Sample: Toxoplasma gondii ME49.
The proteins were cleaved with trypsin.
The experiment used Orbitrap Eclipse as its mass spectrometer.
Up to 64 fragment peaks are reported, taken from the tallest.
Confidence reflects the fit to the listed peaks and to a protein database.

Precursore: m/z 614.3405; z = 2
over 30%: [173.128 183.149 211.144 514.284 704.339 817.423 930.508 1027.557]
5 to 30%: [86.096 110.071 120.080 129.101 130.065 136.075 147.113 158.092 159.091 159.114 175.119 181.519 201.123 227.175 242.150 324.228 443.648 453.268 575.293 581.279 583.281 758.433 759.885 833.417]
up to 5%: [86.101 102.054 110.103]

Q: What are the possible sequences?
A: SLPLIEQNWK (0.99)

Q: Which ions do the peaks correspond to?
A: 817.42 y6; 514.28 y8++; 183.15 internal LP-CO; 930.51 y7; 1027.56 y8; 704.34 y5; 211.14 internal LP; 173.13 a2; 86.10 L/I immonium; 575.29 y4; 201.12 b2; 129.10 y1-H2O; 159.09 W immonium; 453.27 internal PLIE; 324.23 internal LPL; 147.11 y1; 227.18 internal LI; 102.05 E immonium

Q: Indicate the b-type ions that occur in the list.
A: b2.

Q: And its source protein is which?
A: Tetratricopeptide repeat-containing protein (TGME49_255340, A0A125YQ18), residues 1319 to 1328.